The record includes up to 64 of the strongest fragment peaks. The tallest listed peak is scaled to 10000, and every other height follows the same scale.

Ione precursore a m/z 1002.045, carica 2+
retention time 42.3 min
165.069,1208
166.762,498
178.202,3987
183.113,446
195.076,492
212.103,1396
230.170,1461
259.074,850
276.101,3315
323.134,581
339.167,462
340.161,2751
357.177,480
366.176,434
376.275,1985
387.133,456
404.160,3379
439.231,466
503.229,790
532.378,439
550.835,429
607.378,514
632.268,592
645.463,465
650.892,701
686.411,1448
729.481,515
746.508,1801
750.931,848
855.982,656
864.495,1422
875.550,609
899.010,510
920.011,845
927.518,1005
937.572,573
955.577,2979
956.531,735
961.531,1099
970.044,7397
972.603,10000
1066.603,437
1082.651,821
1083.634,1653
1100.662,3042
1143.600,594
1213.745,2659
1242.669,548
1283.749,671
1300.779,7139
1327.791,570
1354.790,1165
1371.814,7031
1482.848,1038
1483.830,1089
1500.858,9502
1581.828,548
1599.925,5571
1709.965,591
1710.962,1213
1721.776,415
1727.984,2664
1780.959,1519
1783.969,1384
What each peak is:
m/z 376.275: y1
m/z 532.378: y2
m/z 645.463: y3
m/z 746.508: y4
m/z 875.550: y5
m/z 972.603: y6
m/z 1100.662: y7
m/z 550.835: y7++
m/z 1213.745: y8
m/z 607.378: y8++
m/z 1300.779: y9
m/z 650.892: y9++
m/z 1371.814: y10
m/z 686.411: y10++
m/z 1500.858: y11
m/z 750.931: y11++
m/z 1599.925: y12
m/z 1727.984: y13
m/z 864.495: y13++
m/z 276.101: b2
m/z 404.160: b3
m/z 503.229: b4
m/z 632.268: b5
m/z 729.481: y4-NH3
m/z 955.577: y6-NH3
m/z 1082.651: y7-H2O
m/z 1083.634: y7-NH3
m/z 1283.749: y9-NH3
m/z 1354.790: y10-NH3
m/z 1482.848: y11-H2O
m/z 1483.830: y11-NH3
m/z 1709.965: y13-H2O
m/z 1710.962: y13-NH3
m/z 855.982: y13-NH3++
m/z 920.011: y14-NH3++
m/z 212.103: b2-CH4SO
m/z 259.074: b2-NH3
m/z 340.161: b3-CH4SO
m/z 387.133: b3-NH3
m/z 439.231: b4-CH4SO
m/z 970.044: precursor-CH4SO++
m/z 339.167: int(QVE-H2O)
m/z 357.177: int(QVE)
m/z 230.170: cleaved tag
Possible identities:
#1 M(+15.99)QQVEASLQPETLRK(+229.16), 99%
Formula: C82[13C]4H148N23[15N]O28S | Calculated mass: 2002.0720 Da | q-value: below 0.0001

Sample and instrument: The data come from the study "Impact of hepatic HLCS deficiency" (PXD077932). The material is from Mus musculus. Sample details: run type: fraction series; material: liver; genotype: Hlcs floxed; time: 24 h fasted; tmt mix: eGFP-injected control and iCre-injected Hlcs liver knockout; fraction: 22. The digestion used trypsin. The instrument in this experiment was Orbitrap Fusion Lumos; ions were fragmented by HCD.